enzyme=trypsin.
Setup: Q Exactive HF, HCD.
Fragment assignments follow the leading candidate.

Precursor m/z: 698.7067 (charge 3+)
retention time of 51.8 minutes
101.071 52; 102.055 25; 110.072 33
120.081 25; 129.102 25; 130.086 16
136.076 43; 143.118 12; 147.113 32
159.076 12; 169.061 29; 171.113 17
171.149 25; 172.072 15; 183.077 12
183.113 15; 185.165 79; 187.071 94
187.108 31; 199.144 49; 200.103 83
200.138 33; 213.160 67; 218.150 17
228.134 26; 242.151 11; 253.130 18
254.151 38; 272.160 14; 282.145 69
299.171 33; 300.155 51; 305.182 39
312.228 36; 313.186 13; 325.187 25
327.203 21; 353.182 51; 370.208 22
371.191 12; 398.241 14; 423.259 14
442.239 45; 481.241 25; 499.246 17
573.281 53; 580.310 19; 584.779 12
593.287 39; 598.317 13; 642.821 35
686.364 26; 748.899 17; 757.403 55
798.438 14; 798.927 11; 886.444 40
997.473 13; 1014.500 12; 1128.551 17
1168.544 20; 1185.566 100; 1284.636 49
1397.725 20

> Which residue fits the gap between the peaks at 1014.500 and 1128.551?
Difference 114.051, in line with asparagine (N) (residue mass 114.043).

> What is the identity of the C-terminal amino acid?
Lysine (K)

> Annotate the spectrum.
| m/z | ion |
|---|---|
| 147.113 | y1 +K |
| 218.150 | y2 +A |
| 305.182 | y3 +S |
| 442.239 | y4 +H |
| 573.281 | y5 +M |
| 686.364 | y6 +I |
| 757.403 | y7 +A |
| 886.444 | y8 +E |
| 1014.500 | y9 +Q |
| 1128.551 | y10 +N |
| 1185.566 | y11 +G |
| 593.287 | y11^2 |
| 1284.636 | y12 +V |
| 642.821 | y12^2 |
| 1397.725 | y13 +L |
| 748.899 | y14^2 +V |
| 798.438 | y15^2 +V |
| 187.071 | b2 +EG |
| 300.155 | b3 +L |
| 371.191 | b4 +A |
| 499.246 | b5 +Q |
| 598.317 | b6 +V |
| 129.102 | y1-H2O |
| 130.086 | y1-NH3 |
| 200.138 | y2-H2O |
| 997.473 | y9-NH3 |
| 1168.544 | y11-NH3 |
| 584.779 | y11-NH3^2 |
| 169.061 | b2-H2O |
| 282.145 | b3-H2O |
| 353.182 | b4-H2O |
| 481.241 | b5-H2O |
| 580.310 | b6-H2O |
| 102.055 | a1 |
| 159.076 | a2 |
| 272.160 | a3 |
| 143.118 | int(GL-CO) |
| 171.113 | int(GL) |
| 171.149 | int(VV-CO) |
| 172.072 | int(GN) |
| 185.165 | int(VL-CO) |
| 199.144 | int(VV) |
| 200.103 | int(AQ) |
| 213.160 | int(VL) |
| 228.134 | int(QV) |
| 242.151 | int(GLA) |
| 299.171 | int(AQV) |
| 312.228 | int(VVL) |
| 313.186 | int(LAQ) |
| 327.203 | int(QVV) |
| 370.208 | int(GLAQ) |
| 398.241 | int(AQVV) |
| 101.071 | imm Q |
| 110.072 | imm H |

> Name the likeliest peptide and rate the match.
{"EGLAQVVLVGNQEAIMHSAK": "confident"}

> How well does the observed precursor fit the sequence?
Compared with the calculated m/z (698.7053), the error amounts to +2.1 ppm.

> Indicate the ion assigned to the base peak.
The signal at m/z 1185.566 is annotated y11: the last 11 residues (GNQEAIMHSAK), charge 1+.

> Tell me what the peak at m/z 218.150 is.
Ion y2 is the peak at m/z 218.150: the last 2 residues (AK), charge 1+.

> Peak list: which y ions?
y1, y2, y3, y4, y5, y6, y7, y8, y9, y10, y11, y12, y13, y14 and y15.